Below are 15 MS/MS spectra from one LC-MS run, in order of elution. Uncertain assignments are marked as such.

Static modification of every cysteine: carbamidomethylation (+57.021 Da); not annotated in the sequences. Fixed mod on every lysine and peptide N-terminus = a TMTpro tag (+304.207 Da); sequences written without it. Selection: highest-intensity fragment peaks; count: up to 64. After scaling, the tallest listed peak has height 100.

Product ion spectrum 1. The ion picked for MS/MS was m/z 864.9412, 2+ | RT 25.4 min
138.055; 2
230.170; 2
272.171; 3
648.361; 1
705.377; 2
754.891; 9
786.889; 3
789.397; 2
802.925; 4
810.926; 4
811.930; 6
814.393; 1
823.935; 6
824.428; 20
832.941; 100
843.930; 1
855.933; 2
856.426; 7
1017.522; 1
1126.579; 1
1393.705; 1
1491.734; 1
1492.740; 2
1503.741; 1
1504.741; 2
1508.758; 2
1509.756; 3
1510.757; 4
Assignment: GASQAGM(ox)TGYGRPR
Confidence: 60%
Runners-up: none of these (prob. 40%)
Neutral mass: 1727.868 Da
Fragment matches:
m/z 272.171: y2 +PR
m/z 705.377: y6
m/z 648.361: b4
m/z 789.397: y7-NH3
m/z 1017.522: y10-CH4SO
m/z 1393.705: b12-CH4SO
m/z 832.941: precursor-CH4SO++
m/z 855.933: precursor-H2O++
m/z 856.426: precursor-NH3++

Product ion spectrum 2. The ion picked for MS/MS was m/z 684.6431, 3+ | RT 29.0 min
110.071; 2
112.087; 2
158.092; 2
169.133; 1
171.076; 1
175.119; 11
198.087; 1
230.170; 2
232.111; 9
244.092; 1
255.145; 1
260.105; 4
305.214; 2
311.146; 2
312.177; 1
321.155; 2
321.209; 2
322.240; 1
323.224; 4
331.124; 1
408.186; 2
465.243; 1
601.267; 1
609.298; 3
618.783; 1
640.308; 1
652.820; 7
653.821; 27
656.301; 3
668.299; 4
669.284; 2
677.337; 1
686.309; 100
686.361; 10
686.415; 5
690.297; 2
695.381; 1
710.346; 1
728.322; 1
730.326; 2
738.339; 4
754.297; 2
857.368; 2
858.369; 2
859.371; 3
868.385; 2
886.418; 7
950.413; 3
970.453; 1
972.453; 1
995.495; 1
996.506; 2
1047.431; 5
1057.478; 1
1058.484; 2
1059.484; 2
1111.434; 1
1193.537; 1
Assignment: CSGEEQSLEQCQHR
Confidence: 90%
Modified residues: only the fixed ones
Elemental formula: C74[13C]7H131N25[15N]2O31S2
Share of listed intensity explained: 13%
Bonds covered: 9 of 13
Protein: CD5 antigen-like (CD5L, O43866)
Neutral mass: 2050.907 Da
Order not shown by the fragments: S2-G3, E5-Q6, Q10-Q12
Fragment matches:
m/z 175.119: y1 +R
m/z 312.177: y2 +H
m/z 728.322: y5 +QCQ
m/z 857.368: y6 +E
m/z 970.453: y7 +L
m/z 1057.478: y8 +S
m/z 465.243: b1 +C
m/z 609.298: b3 +SG
m/z 738.339: b4 +E
m/z 158.092: y1-NH3
m/z 710.346: a4
m/z 110.071: imm H
m/z 112.087: imm R-NH3
m/z 305.214: intact tag

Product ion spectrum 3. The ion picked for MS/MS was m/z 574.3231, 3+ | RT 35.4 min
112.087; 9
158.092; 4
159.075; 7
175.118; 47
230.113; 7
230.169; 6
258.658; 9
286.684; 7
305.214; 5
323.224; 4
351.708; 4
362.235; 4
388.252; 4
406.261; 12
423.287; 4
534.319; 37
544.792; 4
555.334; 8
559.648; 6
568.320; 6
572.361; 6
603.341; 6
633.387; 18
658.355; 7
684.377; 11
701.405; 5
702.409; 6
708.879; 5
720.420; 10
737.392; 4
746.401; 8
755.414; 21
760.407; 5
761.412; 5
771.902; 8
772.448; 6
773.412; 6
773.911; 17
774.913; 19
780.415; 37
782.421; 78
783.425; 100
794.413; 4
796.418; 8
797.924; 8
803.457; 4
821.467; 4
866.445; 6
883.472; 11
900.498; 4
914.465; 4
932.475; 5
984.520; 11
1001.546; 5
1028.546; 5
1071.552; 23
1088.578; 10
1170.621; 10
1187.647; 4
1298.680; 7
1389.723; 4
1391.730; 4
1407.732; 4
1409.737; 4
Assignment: TQVSTQAEQLRR
Confidence: 99%
Modified residues: only the fixed ones
Elemental formula: C65[13C]7H126N22[15N]2O24
Share of listed intensity explained: 44%
Bonds covered: 8 of 11
Protein: Apolipoprotein A-IV (APOA4, P06727)
Neutral mass: 1719.947 Da
Order not shown by the fragments: Q6-A7, Q9-R11
Fragment matches:
m/z 175.118: y1 +R
m/z 572.361: y4 +QLR
m/z 286.684: y4++
m/z 701.405: y5 +E
m/z 900.498: y7 +QA
m/z 1001.546: y8 +T
m/z 1088.578: y9 +S
m/z 544.792: y9++
m/z 1187.647: y10 +V
m/z 658.355: y11++ +Q
m/z 406.261: b1 +T
m/z 534.319: b2 +Q
m/z 633.387: b3 +V
m/z 720.420: b4 +S
m/z 821.467: b5 +T
m/z 158.092: y1-NH3
m/z 555.334: y4-NH3
m/z 684.377: y5-NH3
m/z 755.414: y6-NH3
m/z 883.472: y7-NH3
m/z 984.520: y8-NH3
m/z 1071.552: y9-NH3
m/z 1170.621: y10-NH3
m/z 1298.680: y11-NH3
m/z 702.409: b4-H2O
m/z 803.457: b5-H2O
m/z 568.320: precursor-H2O+++
m/z 230.113: int TQ
m/z 112.087: imm R-NH3
m/z 305.214: intact tag

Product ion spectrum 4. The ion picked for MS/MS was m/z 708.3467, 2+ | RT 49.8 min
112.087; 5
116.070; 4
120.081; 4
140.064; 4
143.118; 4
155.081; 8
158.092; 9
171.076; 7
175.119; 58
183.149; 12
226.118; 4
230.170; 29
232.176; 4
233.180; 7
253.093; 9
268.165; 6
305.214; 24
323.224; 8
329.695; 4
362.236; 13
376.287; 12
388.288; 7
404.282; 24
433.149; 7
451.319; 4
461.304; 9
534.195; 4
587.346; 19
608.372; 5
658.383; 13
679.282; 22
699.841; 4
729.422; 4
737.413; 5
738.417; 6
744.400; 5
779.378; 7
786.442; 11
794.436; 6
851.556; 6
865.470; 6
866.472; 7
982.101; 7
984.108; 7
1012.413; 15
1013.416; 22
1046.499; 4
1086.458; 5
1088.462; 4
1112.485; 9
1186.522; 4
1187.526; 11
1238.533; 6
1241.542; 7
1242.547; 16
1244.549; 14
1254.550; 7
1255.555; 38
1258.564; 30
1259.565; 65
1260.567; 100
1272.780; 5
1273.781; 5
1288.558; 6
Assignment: VGFEGATCDR
Confidence: 99%
Modified residues: only the fixed ones
Elemental formula: C53[13C]7H95N15[15N]2O20S
Share of listed intensity explained: 28%
Bonds covered: 7 of 9
Protein: Laminin subunit alpha-5 (LAMA5, O15230)
Neutral mass: 1414.679 Da
Order not shown by the fragments: T7-D9
Fragment matches:
m/z 175.119: y1 +R
m/z 679.282: y6
m/z 1012.413: y9 +GFE
m/z 404.282: b1 +V
m/z 461.304: b2 +G
m/z 608.372: b3 +F
m/z 737.413: b4 +E
m/z 794.436: b5 +G
m/z 865.470: b6 +A
m/z 158.092: y1-NH3
m/z 433.149: y3-NH3
m/z 534.195: y4-NH3
m/z 376.287: a1
m/z 699.841: precursor-NH3++
m/z 112.087: imm R-NH3
m/z 120.081: imm F
m/z 305.214: intact tag
m/z 866.472: b6 13C

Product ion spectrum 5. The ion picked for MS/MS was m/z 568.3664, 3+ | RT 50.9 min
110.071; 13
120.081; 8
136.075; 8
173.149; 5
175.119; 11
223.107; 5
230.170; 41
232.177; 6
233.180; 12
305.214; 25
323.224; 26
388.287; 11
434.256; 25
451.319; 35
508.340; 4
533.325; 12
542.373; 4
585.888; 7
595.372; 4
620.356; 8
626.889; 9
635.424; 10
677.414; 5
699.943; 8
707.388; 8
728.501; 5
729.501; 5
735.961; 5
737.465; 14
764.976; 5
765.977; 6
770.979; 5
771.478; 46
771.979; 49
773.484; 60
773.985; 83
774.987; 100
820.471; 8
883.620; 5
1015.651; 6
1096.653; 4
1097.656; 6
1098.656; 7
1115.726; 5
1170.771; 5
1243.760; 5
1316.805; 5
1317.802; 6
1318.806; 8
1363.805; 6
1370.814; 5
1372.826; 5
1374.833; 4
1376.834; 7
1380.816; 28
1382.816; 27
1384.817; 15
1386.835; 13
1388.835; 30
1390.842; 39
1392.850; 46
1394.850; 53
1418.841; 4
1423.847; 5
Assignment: LDSSLKK
Confidence: 90%
Modified residues: only the fixed ones
Elemental formula: C58[13C]21H138N12[15N]6O21
Share of listed intensity explained: 12%
Bonds covered: 5 of 6
Protein: Regulator of nonsense transcripts 2 (UPF2, Q9HAU5)
Neutral mass: 1702.077 Da
Order not shown by the fragments: L1-D2
Fragment matches:
m/z 451.319: y1 +K
m/z 883.620: y2 +K
m/z 542.373: y4++ +SL
m/z 1170.771: y5 +S
m/z 585.888: y5++
m/z 533.325: b2 +LD
m/z 620.356: b3 +S
m/z 707.388: b4 +S
m/z 820.471: b5 +L
m/z 626.889: b6++ +K
m/z 305.214: intact tag

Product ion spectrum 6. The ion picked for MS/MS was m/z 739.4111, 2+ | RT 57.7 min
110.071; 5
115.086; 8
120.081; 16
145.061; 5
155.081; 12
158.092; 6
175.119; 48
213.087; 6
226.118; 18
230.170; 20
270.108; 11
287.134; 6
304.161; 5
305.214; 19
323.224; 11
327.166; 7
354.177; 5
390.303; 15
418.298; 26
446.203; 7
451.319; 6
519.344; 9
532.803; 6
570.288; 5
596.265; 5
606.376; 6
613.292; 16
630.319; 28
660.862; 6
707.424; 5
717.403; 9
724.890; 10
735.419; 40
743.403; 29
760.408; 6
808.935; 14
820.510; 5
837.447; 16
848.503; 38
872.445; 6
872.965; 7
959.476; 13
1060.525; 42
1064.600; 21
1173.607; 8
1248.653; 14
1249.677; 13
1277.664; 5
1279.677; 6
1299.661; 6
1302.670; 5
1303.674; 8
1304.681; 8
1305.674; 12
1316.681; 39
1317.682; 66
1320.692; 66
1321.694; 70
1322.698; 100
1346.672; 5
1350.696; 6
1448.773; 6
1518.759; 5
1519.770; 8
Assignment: ITSEIPQTER
Confidence: 99%
Modified residues: only the fixed ones
Elemental formula: C57[13C]7H109N15[15N]2O22
Share of listed intensity explained: 36%
Bonds covered: 7 of 9
Protein: SAP domain-containing ribonucleoprotein (SARNP, P82979)
Neutral mass: 1476.808 Da
Order not shown by the fragments: P6-T8
Fragment matches:
m/z 175.119: y1 +R
m/z 304.161: y2 +E
m/z 630.319: y5 +PQT
m/z 743.403: y6 +I
m/z 872.445: y7 +E
m/z 959.476: y8 +S
m/z 1060.525: y9 +T
m/z 418.298: b1 +I
m/z 519.344: b2 +T
m/z 606.376: b3 +S
m/z 735.419: b4 +E
m/z 848.503: b5 +I
m/z 158.092: y1-NH3
m/z 287.134: y2-NH3
m/z 613.292: y5-NH3
m/z 717.403: b4-H2O
m/z 390.303: a1
m/z 707.424: a4
m/z 820.510: a5
m/z 327.166: int PQT
m/z 305.214: intact tag

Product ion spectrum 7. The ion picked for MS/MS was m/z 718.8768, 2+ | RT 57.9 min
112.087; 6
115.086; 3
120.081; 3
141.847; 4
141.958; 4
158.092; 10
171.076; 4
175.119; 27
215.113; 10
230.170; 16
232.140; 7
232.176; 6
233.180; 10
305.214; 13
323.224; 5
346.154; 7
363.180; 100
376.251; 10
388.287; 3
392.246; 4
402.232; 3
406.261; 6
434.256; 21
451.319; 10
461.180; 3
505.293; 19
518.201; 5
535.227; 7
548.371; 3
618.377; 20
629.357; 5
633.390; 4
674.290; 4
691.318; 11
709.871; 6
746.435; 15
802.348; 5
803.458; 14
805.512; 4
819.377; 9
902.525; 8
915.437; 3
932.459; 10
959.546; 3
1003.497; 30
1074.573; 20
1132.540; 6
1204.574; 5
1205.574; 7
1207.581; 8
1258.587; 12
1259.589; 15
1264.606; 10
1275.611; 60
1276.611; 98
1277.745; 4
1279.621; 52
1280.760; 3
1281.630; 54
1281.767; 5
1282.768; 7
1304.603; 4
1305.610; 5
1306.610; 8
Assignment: EALQGVGDMGR
Confidence: 99%
Modified residues: only the fixed ones
Elemental formula: C53[13C]7H102N16[15N]2O20S
Share of listed intensity explained: 46%
Bonds covered: 10 of 10
Protein: Serum amyloid A-4 protein (SAA4, P35542)
Neutral mass: 1435.739 Da
Order not shown by the fragments: none
Fragment matches:
m/z 175.119: y1 +R
m/z 232.140: y2 +G
m/z 363.180: y3 +M
m/z 535.227: y5 +GD
m/z 691.318: y7 +GV
m/z 819.377: y8 +Q
m/z 932.459: y9 +L
m/z 1003.497: y10 +A
m/z 434.256: b1 +E
m/z 505.293: b2 +A
m/z 618.377: b3 +L
m/z 746.435: b4 +Q
m/z 803.458: b5 +G
m/z 902.525: b6 +V
m/z 959.546: b7 +G
m/z 1074.573: b8 +D
m/z 158.092: y1-NH3
m/z 215.113: y2-NH3
m/z 346.154: y3-NH3
m/z 461.180: y4-NH3
m/z 518.201: y5-NH3
m/z 674.290: y7-NH3
m/z 802.348: y8-NH3
m/z 915.437: y9-NH3
m/z 406.261: a1
m/z 709.871: precursor-H2O++
m/z 112.087: imm R-NH3
m/z 305.214: intact tag

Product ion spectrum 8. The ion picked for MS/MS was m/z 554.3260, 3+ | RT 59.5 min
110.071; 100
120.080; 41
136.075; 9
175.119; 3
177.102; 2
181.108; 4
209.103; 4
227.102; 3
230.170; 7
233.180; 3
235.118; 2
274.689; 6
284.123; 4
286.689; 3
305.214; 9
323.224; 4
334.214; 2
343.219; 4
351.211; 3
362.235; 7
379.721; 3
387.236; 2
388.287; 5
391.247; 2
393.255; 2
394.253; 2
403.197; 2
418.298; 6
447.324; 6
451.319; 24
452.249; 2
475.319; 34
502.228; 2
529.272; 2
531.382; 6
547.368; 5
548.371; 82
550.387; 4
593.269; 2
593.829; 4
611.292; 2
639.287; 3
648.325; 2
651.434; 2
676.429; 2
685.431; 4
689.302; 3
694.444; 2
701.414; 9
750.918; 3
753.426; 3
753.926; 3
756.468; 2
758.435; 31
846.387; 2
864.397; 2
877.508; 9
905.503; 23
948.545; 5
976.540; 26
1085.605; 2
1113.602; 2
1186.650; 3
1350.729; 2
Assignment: GLPEGFAHPK
Confidence: 99%
Modified residues: only the fixed ones
Elemental formula: C65[13C]14H123N15[15N]4O19
Share of listed intensity explained: 81%
Bonds covered: 8 of 9
Protein: Sulfide:quinone oxidoreductase, mitochondrial (SQOR, Q9Y6N5)
Neutral mass: 1659.956 Da
Order not shown by the fragments: P3-E4
Fragment matches:
m/z 451.319: y1 +K
m/z 548.371: y2 +P
m/z 274.689: y2++
m/z 685.431: y3 +H
m/z 343.219: y3++
m/z 756.468: y4 +A
m/z 1186.650: y8
m/z 593.829: y8++
m/z 362.235: b1 +G
m/z 475.319: b2 +L
m/z 701.414: b4 +PE
m/z 758.435: b5 +G
m/z 905.503: b6 +F
m/z 976.540: b7 +A
m/z 1113.602: b8 +H
m/z 447.324: a2
m/z 877.508: a6
m/z 948.545: a7
m/z 1085.605: a8
m/z 181.108: int AH-CO
m/z 209.103: int AH
m/z 227.102: int PE
m/z 235.118: int HP
m/z 284.123: int PEG
m/z 502.228: int PEGFA
m/z 639.287: int PEGFAH
m/z 110.071: imm H
m/z 120.080: imm F
m/z 305.214: intact tag

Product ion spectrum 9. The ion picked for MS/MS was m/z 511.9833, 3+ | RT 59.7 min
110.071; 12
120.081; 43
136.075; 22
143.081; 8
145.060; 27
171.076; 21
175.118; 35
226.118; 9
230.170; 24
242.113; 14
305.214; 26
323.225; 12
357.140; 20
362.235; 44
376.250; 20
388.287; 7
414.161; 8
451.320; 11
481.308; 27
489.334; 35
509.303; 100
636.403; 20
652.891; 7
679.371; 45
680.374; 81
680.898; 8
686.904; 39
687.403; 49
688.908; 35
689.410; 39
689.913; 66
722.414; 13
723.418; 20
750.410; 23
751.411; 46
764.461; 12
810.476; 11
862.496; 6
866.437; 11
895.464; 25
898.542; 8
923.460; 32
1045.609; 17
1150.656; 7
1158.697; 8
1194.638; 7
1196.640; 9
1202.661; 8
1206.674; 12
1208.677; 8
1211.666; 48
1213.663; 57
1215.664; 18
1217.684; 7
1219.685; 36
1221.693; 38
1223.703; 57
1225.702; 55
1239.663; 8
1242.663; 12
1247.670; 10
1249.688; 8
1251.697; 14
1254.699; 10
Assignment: AIFAGYKR
Confidence: 90%
Modified residues: only the fixed ones
Elemental formula: C60[13C]14H118N14[15N]4O16
Share of listed intensity explained: 16%
Bonds covered: 5 of 7
Protein: Large ribosomal subunit protein eL33 (RPL35A, P18077)
Neutral mass: 1532.928 Da
Order not shown by the fragments: A4-G5, Y6-K7
Fragment matches:
m/z 175.118: y1 +R
m/z 898.542: y5
m/z 1045.609: y6 +F
m/z 1158.697: y7 +I
m/z 376.250: b1 +A
m/z 489.334: b2 +I
m/z 636.403: b3 +F
m/z 764.461: b5 +AG
m/z 810.476: y4-NH3
m/z 120.081: imm F
m/z 136.075: imm Y
m/z 305.214: intact tag

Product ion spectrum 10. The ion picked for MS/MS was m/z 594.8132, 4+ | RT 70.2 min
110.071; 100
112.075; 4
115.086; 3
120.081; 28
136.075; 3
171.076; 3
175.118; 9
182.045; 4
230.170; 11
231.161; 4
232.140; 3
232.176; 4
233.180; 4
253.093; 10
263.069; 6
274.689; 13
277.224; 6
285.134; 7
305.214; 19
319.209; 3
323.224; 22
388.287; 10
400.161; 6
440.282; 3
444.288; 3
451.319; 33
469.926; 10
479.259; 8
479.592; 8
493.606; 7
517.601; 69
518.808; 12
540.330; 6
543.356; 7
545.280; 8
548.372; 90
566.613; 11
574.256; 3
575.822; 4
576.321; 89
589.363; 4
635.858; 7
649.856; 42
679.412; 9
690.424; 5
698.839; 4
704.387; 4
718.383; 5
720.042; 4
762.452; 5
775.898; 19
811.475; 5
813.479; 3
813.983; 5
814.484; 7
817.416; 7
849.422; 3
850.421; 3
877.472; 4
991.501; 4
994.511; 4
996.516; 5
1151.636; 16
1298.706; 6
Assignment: RVFITDDFHDM(ox)MPK
Confidence: 98%
Modified residues: oxidation on M11
Elemental formula: C94[13C]14H168N22[15N]4O29S2
Share of listed intensity explained: 76%
Bonds covered: 9 of 13
Protein: Endoplasmin (HSP90B1, P14625)
Neutral mass: 2375.224 Da
Order not shown by the fragments: V2-D6
Fragment matches:
m/z 451.319: y1 +K
m/z 548.372: y2 +P
m/z 274.689: y2++
m/z 679.412: y3 +M
m/z 231.161: b1++ +R
m/z 518.808: b6++
m/z 1151.636: b7 +D
m/z 576.321: b7++
m/z 1298.706: b8 +F
m/z 649.856: b8++
m/z 718.383: b9++ +H
m/z 479.259: b9+++
m/z 775.898: b10++ +D
m/z 517.601: b10+++
m/z 849.422: b11++ +M(ox)
m/z 566.613: b11+++
m/z 762.452: y4-CH4SO
m/z 877.472: y5-CH4SO
m/z 543.356: b2-NH3
m/z 690.424: b3-NH3
m/z 253.093: int HD
m/z 263.069: int DM(ox)
m/z 285.134: int FH
m/z 400.161: int DFH
m/z 110.071: imm H
m/z 120.081: imm F
m/z 305.214: intact tag
m/z 479.592: b9+++ 13C

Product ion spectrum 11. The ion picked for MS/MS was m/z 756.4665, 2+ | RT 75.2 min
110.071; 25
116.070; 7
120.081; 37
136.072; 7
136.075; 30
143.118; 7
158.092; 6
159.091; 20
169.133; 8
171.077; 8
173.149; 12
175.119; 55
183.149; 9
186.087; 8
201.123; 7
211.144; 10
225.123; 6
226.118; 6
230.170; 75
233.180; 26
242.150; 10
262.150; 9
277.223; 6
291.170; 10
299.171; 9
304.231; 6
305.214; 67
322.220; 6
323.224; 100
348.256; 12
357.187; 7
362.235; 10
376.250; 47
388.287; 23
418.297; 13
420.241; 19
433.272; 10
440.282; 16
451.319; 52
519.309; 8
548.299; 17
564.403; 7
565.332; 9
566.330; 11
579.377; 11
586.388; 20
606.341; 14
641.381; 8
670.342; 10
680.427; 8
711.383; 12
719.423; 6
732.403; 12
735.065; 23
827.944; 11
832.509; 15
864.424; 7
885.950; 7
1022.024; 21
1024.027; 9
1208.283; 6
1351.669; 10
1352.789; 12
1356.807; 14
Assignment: DVSLLTQK
Confidence: 90%
Modified residues: only the fixed ones
Elemental formula: C55[13C]14H120N12[15N]4O20
Share of listed intensity explained: 18%
Bonds covered: 7 of 7
Protein: Carboxymethylenebutenolidase homolog (CMBL, Q96DG6)
Neutral mass: 1510.918 Da
Order not shown by the fragments: none
Fragment matches:
m/z 451.319: y1 +K
m/z 579.377: y2 +Q
m/z 680.427: y3 +T
m/z 420.241: b1 +D
m/z 519.309: b2 +V
m/z 606.341: b3 +S
m/z 719.423: b4 +L
m/z 832.509: b5 +L
m/z 305.214: intact tag

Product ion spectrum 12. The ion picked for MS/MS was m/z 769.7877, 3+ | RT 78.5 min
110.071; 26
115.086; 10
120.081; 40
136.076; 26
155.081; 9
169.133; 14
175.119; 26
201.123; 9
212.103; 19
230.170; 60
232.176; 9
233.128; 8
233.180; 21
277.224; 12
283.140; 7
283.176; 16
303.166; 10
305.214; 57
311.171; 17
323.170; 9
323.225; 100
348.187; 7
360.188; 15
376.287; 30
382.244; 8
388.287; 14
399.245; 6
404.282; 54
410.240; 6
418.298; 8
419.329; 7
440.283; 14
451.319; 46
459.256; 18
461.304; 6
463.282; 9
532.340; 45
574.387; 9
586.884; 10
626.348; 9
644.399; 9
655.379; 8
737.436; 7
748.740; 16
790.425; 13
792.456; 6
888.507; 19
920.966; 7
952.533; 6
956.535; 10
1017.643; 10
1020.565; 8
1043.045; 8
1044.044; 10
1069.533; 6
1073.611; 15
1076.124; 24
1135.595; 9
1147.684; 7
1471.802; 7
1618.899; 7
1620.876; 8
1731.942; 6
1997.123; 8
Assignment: VQPYLDEFQKK
Confidence: 98%
Modified residues: only the fixed ones
Elemental formula: C89[13C]21H174N18[15N]6O28
Share of listed intensity explained: 33%
Bonds covered: 5 of 10
Protein: Apolipoprotein A-I (APOA1, P15497)
Neutral mass: 2306.341 Da
Order not shown by the fragments: P3-Y4, L5-D6, E7-K10
Fragment matches:
m/z 451.319: y1 +K
m/z 644.399: y5++
m/z 888.507: y9++
m/z 952.533: y10++ +Q
m/z 404.282: b1 +V
m/z 532.340: b2 +Q
m/z 792.456: b4 +PY
m/z 1020.565: b6 +LD
m/z 376.287: a1
m/z 120.081: imm F
m/z 136.076: imm Y
m/z 305.214: intact tag

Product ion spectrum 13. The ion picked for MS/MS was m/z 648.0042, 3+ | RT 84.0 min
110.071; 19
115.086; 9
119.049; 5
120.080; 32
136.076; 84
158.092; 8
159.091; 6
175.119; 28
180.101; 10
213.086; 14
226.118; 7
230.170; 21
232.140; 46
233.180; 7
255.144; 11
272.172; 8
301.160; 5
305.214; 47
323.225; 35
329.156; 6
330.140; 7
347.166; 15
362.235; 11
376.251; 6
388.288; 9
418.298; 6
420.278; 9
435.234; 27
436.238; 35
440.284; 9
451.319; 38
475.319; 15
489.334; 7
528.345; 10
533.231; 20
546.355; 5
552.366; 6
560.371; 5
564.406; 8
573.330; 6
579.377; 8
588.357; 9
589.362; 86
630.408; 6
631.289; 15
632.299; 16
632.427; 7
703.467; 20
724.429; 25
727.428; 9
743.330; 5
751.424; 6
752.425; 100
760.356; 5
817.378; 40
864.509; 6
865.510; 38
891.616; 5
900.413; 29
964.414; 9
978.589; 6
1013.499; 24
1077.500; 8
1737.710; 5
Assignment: GLNYIIM(ox)GQVGEDGR
Confidence: 99%
Modified residues: oxidation on M7
Elemental formula: C77[13C]7H137N21[15N]2O27S
Share of listed intensity explained: 59%
Bonds covered: 13 of 14
Protein: Procollagen C-endopeptidase enhancer 2 (PCOLCE2, Q9UKZ9)
Neutral mass: 1940.991 Da
Order not shown by the fragments: G11-E12
Fragment matches:
m/z 175.119: y1 +R
m/z 232.140: y2 +G
m/z 347.166: y3 +D
m/z 533.231: y5 +GE
m/z 632.299: y6 +V
m/z 760.356: y7 +Q
m/z 817.378: y8 +G
m/z 964.414: y9 +M(ox)
m/z 1077.500: y10 +I
m/z 362.235: b1 +G
m/z 475.319: b2 +L
m/z 589.362: b3 +N
m/z 752.425: b4 +Y
m/z 865.510: b5 +I
m/z 978.589: b6 +I
m/z 158.092: y1-NH3
m/z 329.156: y3-H2O
m/z 330.140: y3-NH3
m/z 743.330: y7-NH3
m/z 900.413: y9-CH4SO
m/z 1013.499: y10-CH4SO
m/z 724.429: a4
m/z 136.076: imm Y
m/z 305.214: intact tag

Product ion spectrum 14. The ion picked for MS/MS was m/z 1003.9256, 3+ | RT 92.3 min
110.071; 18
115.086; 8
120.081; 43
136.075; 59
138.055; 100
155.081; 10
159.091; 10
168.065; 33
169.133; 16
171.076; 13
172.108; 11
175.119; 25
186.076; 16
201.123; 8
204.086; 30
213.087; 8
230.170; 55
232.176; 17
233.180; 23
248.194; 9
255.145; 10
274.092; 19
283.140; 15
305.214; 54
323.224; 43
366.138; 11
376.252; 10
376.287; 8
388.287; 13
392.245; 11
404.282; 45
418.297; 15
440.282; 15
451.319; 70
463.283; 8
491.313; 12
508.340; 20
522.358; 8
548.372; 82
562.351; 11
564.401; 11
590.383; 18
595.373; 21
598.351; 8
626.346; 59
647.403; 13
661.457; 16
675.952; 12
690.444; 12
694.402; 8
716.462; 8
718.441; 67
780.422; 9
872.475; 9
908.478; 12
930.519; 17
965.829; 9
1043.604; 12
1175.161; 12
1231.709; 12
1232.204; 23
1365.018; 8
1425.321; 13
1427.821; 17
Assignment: VSVGAPDLSLEASEGSIKLPK
Confidence: 99%
Modified residues: only the fixed ones
Elemental formula: C116[13C]21H232N26[15N]6O41
Share of listed intensity explained: 35%
Bonds covered: 11 of 20
Protein: Neuroblast differentiation-associated protein AHNAK (AHNAK, Q09666)
Neutral mass: 3008.755 Da
Order not shown by the fragments: P6-D7, S9-E14, G15-K18
Fragment matches:
m/z 451.319: y1 +K
m/z 548.372: y2 +P
m/z 661.457: y3 +L
m/z 675.952: y7++
m/z 404.282: b1 +V
m/z 491.313: b2 +S
m/z 590.383: b3 +V
m/z 647.403: b4 +G
m/z 718.441: b5 +A
m/z 930.519: b7 +PD
m/z 1043.604: b8 +L
m/z 1175.161: b18++
m/z 1231.709: b19++ +L
m/z 376.287: a1
m/z 690.444: a5
m/z 305.214: intact tag
m/z 1232.204: b19++ 13C

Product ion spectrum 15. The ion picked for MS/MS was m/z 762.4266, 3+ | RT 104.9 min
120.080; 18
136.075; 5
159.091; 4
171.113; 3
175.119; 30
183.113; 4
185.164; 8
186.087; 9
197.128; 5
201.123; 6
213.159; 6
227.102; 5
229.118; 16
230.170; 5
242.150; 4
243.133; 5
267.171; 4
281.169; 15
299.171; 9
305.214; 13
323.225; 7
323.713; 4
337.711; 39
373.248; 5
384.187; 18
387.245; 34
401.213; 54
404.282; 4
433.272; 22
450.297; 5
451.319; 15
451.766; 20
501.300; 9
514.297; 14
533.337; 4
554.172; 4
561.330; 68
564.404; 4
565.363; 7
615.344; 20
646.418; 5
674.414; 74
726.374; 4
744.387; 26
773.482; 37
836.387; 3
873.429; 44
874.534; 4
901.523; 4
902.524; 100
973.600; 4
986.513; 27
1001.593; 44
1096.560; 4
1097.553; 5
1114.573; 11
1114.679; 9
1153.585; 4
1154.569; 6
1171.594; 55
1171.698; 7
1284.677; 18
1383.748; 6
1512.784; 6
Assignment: QQLVEVIGQLEETLPER
Confidence: 99%
Modified residues: only the fixed ones
Elemental formula: C94[13C]7H170N24[15N]2O33
Share of listed intensity explained: 78%
Bonds covered: 15 of 16
Protein: Synemin (SYNM, O15061)
Neutral mass: 2284.258 Da
Order not shown by the fragments: P15-E16
Fragment matches:
m/z 175.119: y1 +R
m/z 401.213: y3 +PE
m/z 514.297: y4 +L
m/z 615.344: y5 +T
m/z 744.387: y6 +E
m/z 873.429: y7 +E
m/z 986.513: y8 +L
m/z 1114.573: y9 +Q
m/z 1171.594: y10 +G
m/z 1284.677: y11 +I
m/z 1383.748: y12 +V
m/z 1512.784: y13 +E
m/z 433.272: b1 +Q
m/z 561.330: b2 +Q
m/z 674.414: b3 +L
m/z 773.482: b4 +V
m/z 902.524: b5 +E
m/z 1001.593: b6 +V
m/z 1114.679: b7 +I
m/z 1171.698: b8 +G
m/z 384.187: y3-NH3
m/z 299.171: y5-H2O++
m/z 726.374: y6-H2O
m/z 1096.560: y9-H2O
m/z 1097.553: y9-NH3
m/z 1153.585: y10-H2O
m/z 1154.569: y10-NH3
m/z 533.337: a2
m/z 646.418: a3
m/z 874.534: a5
m/z 973.600: a6
m/z 171.113: int IG
m/z 185.164: int LV-CO
m/z 186.087: int GQ
m/z 201.123: int VE-CO
m/z 213.159: int LV
m/z 227.102: int PE
m/z 229.118: int VE
m/z 242.150: int QL
m/z 243.133: int LE
m/z 305.214: intact tag

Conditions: In terms of species, the sample is from Homo sapiens. Peptides were generated by digestion with trypsin. Instrument: Orbitrap Exploris 480, HCD.